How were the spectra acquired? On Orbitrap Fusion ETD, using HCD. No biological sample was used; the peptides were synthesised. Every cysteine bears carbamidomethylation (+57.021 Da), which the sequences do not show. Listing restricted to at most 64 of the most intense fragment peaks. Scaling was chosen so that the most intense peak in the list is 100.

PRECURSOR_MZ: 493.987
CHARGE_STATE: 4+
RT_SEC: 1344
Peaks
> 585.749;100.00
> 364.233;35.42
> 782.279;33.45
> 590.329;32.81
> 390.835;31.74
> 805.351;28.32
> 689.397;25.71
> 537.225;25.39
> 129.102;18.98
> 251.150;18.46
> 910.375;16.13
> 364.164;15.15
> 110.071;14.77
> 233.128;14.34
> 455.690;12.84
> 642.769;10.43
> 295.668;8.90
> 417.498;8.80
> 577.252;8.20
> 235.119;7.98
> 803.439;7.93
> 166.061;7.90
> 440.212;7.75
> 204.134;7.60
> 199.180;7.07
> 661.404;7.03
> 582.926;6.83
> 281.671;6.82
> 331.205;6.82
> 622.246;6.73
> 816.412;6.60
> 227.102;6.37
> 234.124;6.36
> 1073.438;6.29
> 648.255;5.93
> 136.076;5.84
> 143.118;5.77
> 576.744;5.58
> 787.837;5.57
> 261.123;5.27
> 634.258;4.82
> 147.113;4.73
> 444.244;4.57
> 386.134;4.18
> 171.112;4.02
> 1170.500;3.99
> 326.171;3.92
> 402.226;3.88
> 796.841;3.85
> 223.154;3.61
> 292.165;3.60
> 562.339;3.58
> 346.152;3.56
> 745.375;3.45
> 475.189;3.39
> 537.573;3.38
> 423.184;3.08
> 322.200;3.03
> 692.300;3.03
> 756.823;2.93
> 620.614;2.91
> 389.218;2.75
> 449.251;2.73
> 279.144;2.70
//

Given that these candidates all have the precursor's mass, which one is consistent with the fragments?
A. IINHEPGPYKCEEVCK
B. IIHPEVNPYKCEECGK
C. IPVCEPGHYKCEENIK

The answer is IIHPEVNPYKCEECGK, option B. Matched fragment ions of the b and y series: 3 for A, 24 for B and 2 for C.

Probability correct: 0.99
Ions assigned: 147.113 [y1], 204.134 [y2], 364.164 [y3], 622.246 [y5], 782.279 [y6], 910.375 [y7], 455.690 [y7++], 1073.438 [y8], 537.225 [y8++], 1170.500 [y9], 585.749 [y9++], 390.835 [y9+++], 642.769 [y10++], 692.300 [y11++], 756.823 [y12++], 805.351 [y13++], 582.926 [y14+++], 620.614 [y15+++], 364.233 [b3], 590.329 [b5], 295.668 [b5++], 689.397 [b6], 803.439 [b7], 402.226 [b7++], 129.102 [y1-H2O], 346.152 [y3-H2O], 475.189 [y4-H2O], 576.744 [y9-H2O++], 634.258 [y10-NH3++], 796.841 [y13-NH3++], 199.180 [a2], 562.339 [a5], 661.404 [a6], 223.154 [internal IH-CO], 227.102 [internal PE], 233.128 [internal PY-CO], 235.119 [internal HP], 251.150 [internal IH], 261.123 [internal PY], 292.165 [internal YK], 326.171 [internal PEV], 389.218 [internal PYK], 440.212 [internal PEVN], 110.071 [Imm-H], 136.076 [Imm-Y]